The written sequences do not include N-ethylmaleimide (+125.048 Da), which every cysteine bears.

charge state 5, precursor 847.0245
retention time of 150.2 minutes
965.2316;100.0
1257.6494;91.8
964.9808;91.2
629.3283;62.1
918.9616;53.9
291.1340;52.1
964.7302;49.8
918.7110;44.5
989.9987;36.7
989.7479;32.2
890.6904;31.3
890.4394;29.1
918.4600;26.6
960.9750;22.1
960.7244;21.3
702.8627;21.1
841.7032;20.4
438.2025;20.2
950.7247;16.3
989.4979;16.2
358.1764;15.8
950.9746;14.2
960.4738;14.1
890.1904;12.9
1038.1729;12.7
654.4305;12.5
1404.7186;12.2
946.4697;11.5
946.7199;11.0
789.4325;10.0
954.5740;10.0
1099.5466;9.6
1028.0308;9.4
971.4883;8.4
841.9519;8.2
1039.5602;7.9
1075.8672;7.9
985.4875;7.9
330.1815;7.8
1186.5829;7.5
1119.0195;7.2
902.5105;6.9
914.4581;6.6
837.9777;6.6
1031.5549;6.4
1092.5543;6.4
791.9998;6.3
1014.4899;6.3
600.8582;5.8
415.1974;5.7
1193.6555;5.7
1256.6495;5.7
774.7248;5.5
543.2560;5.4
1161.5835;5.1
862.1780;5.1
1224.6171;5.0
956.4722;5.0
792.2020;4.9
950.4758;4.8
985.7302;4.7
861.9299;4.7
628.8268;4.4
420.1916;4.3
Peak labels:
b3-H2O 358.1764
y27 3+ 1038.1729
y6 654.4305
y9 954.5740
y29 3+ 1099.5466
y18 2+ 1028.0308
y17 2+ 971.4883
y28 3+ 1075.8672
y25 3+ 985.4875
y31 3+ 1186.5829
y19 2+ 1092.5543
y26 3+ 1014.4899
y11 2+ 600.8582
b4-H2O 415.1974
b5-H2O 543.2560
Peptide matches:
1. EFVGQINFAIASKDDFQHELNEYGYDFVGDKPVVLAR | 0.90
Modified residues: none | Elemental formula: C194H284N48O59 | Calculated mass: 4230.0698 Da | Precursor error: +3.8 ppm | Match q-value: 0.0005 | Observed mass: 4230.086 Da

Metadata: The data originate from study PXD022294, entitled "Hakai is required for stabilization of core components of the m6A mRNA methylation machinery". The sample derives from Drosophila melanogaster. Sample details: strain: S2R+; material: cells; silac mix: Hakai knockdown (heavy) vs lacZ control knockdown (light), forward. Enzyme used for proteolysis: trypsin. Run on Q Exactive Plus, fragmented with HCD.